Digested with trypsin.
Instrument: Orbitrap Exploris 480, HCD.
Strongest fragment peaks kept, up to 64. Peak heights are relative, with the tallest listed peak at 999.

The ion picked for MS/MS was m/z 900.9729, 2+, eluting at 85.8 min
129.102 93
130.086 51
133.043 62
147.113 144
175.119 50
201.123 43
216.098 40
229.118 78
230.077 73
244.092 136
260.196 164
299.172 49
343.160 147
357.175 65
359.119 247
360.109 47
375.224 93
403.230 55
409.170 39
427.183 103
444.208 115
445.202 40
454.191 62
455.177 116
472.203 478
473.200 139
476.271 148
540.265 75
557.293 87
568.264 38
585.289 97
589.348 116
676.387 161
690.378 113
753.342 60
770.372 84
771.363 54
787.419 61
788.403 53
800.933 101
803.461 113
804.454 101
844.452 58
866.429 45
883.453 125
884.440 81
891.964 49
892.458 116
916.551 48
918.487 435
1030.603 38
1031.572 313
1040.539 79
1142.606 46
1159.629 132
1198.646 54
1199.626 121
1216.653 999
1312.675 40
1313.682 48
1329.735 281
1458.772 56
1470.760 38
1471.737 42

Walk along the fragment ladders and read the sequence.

The 2+ precursor ion, m/z 900.9729, has neutral mass 1799.931 Da.

y ladder, starting at 19.018 for water plus a proton, read from the C-terminus:
y1 147.113: +128.095 = K
y2 260.196: +113.083 = L/I
y3 375.224: +115.028 = D
y4 476.271: +101.047 = T
y6 676.387: +200.116 = perhaps L/I + S, or T + V (order unknown)
y8 918.487: +242.100 = perhaps N + Q (order unknown)
y9 1031.572: +113.085 = L/I
y10 1159.629: +128.057 = Q
y11 1216.653: +57.024 = G
y12 1329.735: +113.082 = L/I
y13 1458.772: +129.037 = E
Beyond the last y ion, up to the whole peptide (MH+): 342.17 = perhaps R + W (order unknown)

Reading from the N-terminal end, the b series starts at a proton (1.007):
b2 229.118: +228.111 = perhaps D + L/I, or E + V, or M + P (order unknown)
b3 343.160: +114.042 = N
b4 472.203: +129.043 = E
b5 585.289: +113.086 = L/I
b7 770.372: +185.083 = perhaps A + N, or G + Q (order unknown)
b8 883.453: +113.081 = L/I

So far the sequence reads {228.111}NELGQL{242.100}{200.116}TDLK, with masses in place of the unread parts. Leu and Ile weigh the same, so both are written L.

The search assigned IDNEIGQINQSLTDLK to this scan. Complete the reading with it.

228.111: ID, 228.111 by calculation
242.100: NQ, 242.102 by calculation
200.116: SL, 200.116 by calculation
Whole peptide: calculated 1799.927 Da, measured 1799.931.

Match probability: 99%
Fragment assignments: y11 = 1216.65, b4 = 472.20, y8 = 918.49, y9 = 1031.57, y12 = 1329.74, internal-DNE = 359.12, y2 = 260.20, y6 = 676.39, y4 = 476.27, b3 = 343.16, y1 = 147.11, internal-NE = 244.09, y10 = 1159.63, b8 = 883.45, y11-NH3 = 1199.63, b4-NH3 = 455.18, precursor-NH3^2 = 892.46, a4 = 444.21, b5 = 585.29, y1-H2O = 129.10, y3 = 375.22, a5 = 557.29, b7 = 770.37, b2 = 229.12, internal-DN = 230.08, internal-NEI = 357.18, b4-H2O = 454.19, y7-NH3 = 787.42, b7-NH3 = 753.34, y13 = 1458.77, y11-H2O = 1198.65, y1-NH3 = 130.09, internal-IGQ = 299.17, precursor-H2O^2 = 891.96, y10-NH3 = 1142.61, b8-NH3 = 866.43, a2 = 201.12, internal-QS = 216.10, b5-NH3 = 568.26